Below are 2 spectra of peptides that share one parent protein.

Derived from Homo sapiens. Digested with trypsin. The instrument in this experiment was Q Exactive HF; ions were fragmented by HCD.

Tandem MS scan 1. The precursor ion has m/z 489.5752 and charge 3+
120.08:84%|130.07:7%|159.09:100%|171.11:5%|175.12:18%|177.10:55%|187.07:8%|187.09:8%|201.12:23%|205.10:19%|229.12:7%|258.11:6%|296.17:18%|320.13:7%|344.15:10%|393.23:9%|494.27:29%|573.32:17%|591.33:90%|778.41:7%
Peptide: GFDLDAAWPTFAR (prob. 99%)
Marked peaks:
120.08:84% imm. F|130.07:7% ?|159.09:100% imm. W|171.11:5% ?|175.12:18% y(1)|177.10:55% a(2)|187.07:8% internal DA|187.09:8% b(2)-H2O|201.12:23% internal DL-CO|205.10:19% b(2)|229.12:7% internal DL|258.11:6% internal DAA|296.17:18% y(5)++|320.13:7% b(3)|344.15:10% internal DLD|393.23:9% y(3)|494.27:29% y(4)|573.32:17% y(5)-H2O|591.33:90% y(5)|778.41:7% ?

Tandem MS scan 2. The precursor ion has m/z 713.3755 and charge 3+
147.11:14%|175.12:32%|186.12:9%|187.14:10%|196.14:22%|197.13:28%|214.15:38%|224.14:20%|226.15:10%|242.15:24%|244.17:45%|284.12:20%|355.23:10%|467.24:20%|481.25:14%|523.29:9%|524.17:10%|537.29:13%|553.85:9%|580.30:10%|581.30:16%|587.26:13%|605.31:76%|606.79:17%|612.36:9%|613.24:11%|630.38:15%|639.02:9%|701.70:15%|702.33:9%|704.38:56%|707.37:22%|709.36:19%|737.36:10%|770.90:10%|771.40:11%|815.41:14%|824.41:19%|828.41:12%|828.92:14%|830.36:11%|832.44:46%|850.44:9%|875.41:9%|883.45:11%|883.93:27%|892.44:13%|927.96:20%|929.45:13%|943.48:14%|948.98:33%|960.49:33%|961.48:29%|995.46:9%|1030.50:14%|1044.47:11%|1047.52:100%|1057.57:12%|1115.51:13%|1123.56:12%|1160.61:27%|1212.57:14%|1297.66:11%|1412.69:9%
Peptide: QLIQDKDHLSQQVGMLER (prob. 99%)
Marked peaks:
147.11:14% ?|175.12:32% y(1)|186.12:9% ?|187.14:10% ?|196.14:22% ?|197.13:28% ?|214.15:38% a(2)|224.14:20% b(2)-H2O|226.15:10% ?|242.15:24% b(2)|244.17:45% ?|284.12:20% ?|355.23:10% b(3)|467.24:20% ?|481.25:14% ?|523.29:9% ?|524.17:10% ?|537.29:13% b(9)-H2O++|553.85:9% ?|580.30:10% b(5)-H2O|581.30:16% ?|587.26:13% ?|605.31:76% y(5)|606.79:17% ?|612.36:9% ?|613.24:11% ?|630.38:15% ?|639.02:9% ?|701.70:15% ?|702.33:9% ?|704.38:56% y(6)|707.37:22% precursor-H2O+++|709.36:19% b(12)-NH3++|737.36:10% ?|770.90:10% y(13)++|771.40:11% y(13)++ isotope|815.41:14% y(7)-NH3|824.41:19% b(7)-NH3|828.41:12% y(14)++|828.92:14% y(14)++ isotope|830.36:11% ?|832.44:46% y(7)|850.44:9% ?|875.41:9% ?|883.45:11% ?|883.93:27% y(15)-NH3++|892.44:13% y(15)++|927.96:20% ?|929.45:13% ?|943.48:14% ?|948.98:33% y(16)++|960.49:33% y(8)|961.48:29% ?|995.46:9% ?|1030.50:14% y(9)-NH3|1044.47:11% ?|1047.52:100% y(9)|1057.57:12% ?|1115.51:13% ?|1123.56:12% ?|1160.61:27% y(10)|1212.57:14% ?|1297.66:11% y(11)|1412.69:9% y(12)

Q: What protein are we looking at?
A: FYVE and coiled-coil domain-containing protein 1 (FYCO1, Q9BQS8).

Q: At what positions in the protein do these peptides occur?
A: GFDLDAAWPTFAR (168-180), QLIQDKDHLSQQVGMLER (538-555).

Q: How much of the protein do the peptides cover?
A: 31 of 1478 amino acid residues (2%).